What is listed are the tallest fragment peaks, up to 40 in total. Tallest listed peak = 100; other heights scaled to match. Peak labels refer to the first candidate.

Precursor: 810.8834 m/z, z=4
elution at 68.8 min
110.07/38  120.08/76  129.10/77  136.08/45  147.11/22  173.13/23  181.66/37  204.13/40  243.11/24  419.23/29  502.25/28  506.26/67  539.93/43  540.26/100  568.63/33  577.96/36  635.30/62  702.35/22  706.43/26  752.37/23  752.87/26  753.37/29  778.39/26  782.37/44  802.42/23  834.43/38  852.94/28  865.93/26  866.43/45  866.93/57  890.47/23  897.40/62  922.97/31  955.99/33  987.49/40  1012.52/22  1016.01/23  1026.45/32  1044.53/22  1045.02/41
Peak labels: 147.11 is y1 +K | 204.13 is y2 +G | 419.23 is y5 +SGA | 506.26 is y6 +S | 635.30 is y7 +E | 782.37 is y8 +F | 897.40 is y9 +D | 1026.45 is y10 +E | 752.37 is b11(2+) | 539.93 is b12(3+) +N | 865.93 is b13(2+) +L | 129.10 is y1-18 | 243.11 is GGQ internal | 110.07 is immonium H | 120.08 is immonium F | 136.08 is immonium Y | 752.87 is b11(2+) isotope | 753.37 is b11(2+) 2nd isotope | 866.43 is b13(2+) isotope | 866.93 is b13(2+) 2nd isotope
Ranked matches:
  M(ox)RLEKEIETYH(cam)NLLEGGQEDFESSGAGK | 10%
  M(ox)RLEKE(cam)IETYHNLLEGGQEDFESSGAGK | 5%
  M(ox)RLEKEIE(cam)TYHNLLEGGQEDFESSGAGK | 5%
  M(ox)RLE(cam)KEIETYHNLLEGGQEDFESSGAGK | 5%
Too few site-determining ions to place the modification firmly.
Precursor neutral mass: 3239.504 Da

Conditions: Sample organism: Mus musculus. Sample details: material: keratinocytes; genotype: Cre-inducible TurboID-MAP3K1 transgenic. The proteins underwent trypsin digestion. MS2 spectra: HCD, acquired on Orbitrap Eclipse.